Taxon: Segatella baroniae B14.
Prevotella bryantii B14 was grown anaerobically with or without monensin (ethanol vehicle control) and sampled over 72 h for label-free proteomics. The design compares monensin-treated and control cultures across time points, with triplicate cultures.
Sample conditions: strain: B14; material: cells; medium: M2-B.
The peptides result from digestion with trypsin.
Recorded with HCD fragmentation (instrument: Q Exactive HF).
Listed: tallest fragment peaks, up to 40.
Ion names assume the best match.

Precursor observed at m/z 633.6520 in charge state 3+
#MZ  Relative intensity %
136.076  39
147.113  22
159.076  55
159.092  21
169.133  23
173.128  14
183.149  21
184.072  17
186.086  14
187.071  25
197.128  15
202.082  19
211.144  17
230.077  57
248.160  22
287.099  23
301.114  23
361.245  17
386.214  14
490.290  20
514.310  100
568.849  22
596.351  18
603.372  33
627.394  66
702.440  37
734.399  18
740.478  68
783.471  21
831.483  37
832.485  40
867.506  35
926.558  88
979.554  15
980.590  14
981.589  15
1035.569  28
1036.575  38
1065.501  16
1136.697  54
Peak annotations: 147.113 (y(1) +K), 514.310 (y(4) +PNR), 627.394 (y(5) +L), 740.478 (y(6) +I), 926.558 (y(7) +W), 1136.697 (y(9) +PL), 568.849 (y(9)++), 187.071 (b(2) +DA), 301.114 (b(3) +N), 159.076 (a(2)), 183.149 (int. PL-CO), 186.086 (int. AN), 211.144 (int. PL), 159.092 (imm W)
Hits:
1. DANAEDM(ox)PLWILPNRK (0.99)
Theoretical neutral mass: 1897.9356 Da
Error: -0.8 ppm
Cleavages seen: 8 of 15
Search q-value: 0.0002
Protein match: Dipeptidase (PBR_2039, D8DWK5)
Species: Segatella baroniae
Measured neutral mass: 1897.934 Da